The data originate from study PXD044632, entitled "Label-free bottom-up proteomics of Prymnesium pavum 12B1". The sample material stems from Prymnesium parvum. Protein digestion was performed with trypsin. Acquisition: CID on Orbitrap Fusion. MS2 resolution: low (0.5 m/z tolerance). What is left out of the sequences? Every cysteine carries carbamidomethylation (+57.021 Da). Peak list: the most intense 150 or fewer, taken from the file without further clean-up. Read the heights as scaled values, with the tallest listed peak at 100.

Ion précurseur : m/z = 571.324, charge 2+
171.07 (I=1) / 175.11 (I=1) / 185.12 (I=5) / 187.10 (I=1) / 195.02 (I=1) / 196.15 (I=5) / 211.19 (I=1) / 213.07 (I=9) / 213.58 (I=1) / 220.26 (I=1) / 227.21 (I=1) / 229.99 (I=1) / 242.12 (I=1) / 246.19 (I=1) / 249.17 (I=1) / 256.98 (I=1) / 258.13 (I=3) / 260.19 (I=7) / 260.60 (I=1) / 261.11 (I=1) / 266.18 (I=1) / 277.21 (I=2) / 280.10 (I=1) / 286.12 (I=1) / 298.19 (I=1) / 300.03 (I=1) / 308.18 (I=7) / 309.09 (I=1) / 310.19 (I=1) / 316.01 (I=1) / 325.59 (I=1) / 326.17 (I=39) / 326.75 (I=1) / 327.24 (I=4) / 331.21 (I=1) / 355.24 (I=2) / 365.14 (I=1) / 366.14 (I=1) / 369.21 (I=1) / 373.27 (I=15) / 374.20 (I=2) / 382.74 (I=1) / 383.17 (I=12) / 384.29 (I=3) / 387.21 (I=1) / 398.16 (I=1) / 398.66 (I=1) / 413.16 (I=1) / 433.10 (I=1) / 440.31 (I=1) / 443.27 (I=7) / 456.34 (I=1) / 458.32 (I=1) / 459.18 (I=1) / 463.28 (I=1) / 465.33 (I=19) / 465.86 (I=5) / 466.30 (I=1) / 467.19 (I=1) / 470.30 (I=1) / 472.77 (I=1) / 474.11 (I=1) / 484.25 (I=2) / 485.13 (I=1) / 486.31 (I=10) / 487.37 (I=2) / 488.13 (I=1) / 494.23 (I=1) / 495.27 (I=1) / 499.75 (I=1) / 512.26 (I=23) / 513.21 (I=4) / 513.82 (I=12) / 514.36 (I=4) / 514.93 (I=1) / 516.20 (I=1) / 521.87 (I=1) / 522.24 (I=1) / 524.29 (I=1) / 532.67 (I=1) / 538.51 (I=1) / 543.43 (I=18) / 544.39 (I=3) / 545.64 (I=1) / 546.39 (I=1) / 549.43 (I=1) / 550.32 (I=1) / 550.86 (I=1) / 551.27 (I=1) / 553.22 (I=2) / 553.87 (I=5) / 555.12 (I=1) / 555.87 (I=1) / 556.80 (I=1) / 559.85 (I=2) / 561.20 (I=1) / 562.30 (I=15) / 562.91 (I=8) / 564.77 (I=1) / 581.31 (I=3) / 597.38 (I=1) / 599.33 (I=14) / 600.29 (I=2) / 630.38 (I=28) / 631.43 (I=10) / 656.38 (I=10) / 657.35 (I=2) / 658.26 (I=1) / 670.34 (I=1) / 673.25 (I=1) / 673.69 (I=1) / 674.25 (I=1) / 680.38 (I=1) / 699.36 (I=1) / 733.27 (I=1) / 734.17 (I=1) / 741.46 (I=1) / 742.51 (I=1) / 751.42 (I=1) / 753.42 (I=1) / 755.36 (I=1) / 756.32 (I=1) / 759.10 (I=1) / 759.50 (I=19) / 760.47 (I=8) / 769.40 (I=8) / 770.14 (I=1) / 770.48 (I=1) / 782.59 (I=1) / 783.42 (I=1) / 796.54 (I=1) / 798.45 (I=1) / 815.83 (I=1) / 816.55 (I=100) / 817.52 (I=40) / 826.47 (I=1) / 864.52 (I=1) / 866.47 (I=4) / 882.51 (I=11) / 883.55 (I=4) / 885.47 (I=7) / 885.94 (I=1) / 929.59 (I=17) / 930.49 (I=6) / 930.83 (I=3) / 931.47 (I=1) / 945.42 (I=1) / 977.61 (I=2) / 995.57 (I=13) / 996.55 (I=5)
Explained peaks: 185.12 is a2+ | 213.07 is b2+ | 260.19 is y2+ | 308.18 is b3-H2O+ | 326.17 is b3+ | 373.27 is y3+ | 374.20 is y3+ isotope | 383.17 is b4+ | 384.29 is b4+ isotope | 465.33 is y9++ | 486.31 is y4+ | 487.37 is y4+ isotope | 512.26 is b5+ | 513.21 is b5+ isotope | 513.82 is y10++ | 543.43 is y5+ | 544.39 is y5+ isotope | 562.30 is p-H2O++ | 581.31 is b6-H2O+ | 599.33 is b6+ | 600.29 is b6+ isotope | 630.38 is y6+ | 631.43 is y6+ isotope | 656.38 is b7+ | 657.35 is b7+ isotope | 759.50 is y7+ | 760.47 is y7+ isotope | 769.40 is b8+ | 816.55 is y8+ | 817.52 is y8+ isotope | 882.51 is b9+ | 883.55 is b9+ isotope | 929.59 is y9+ | 930.49 is y9+ isotope | 995.57 is b10+ | 996.55 is b10+ isotope
Likeliest peptide: DPLGESGLLLK, very high, 99%
Modified residues: none
Calculated mass: 1140.6390 Da
Explained intensity: 77%
Bonds covered: 10 of 10
Protein's organism: Prymnesium parvum
Stretches of unproven order: none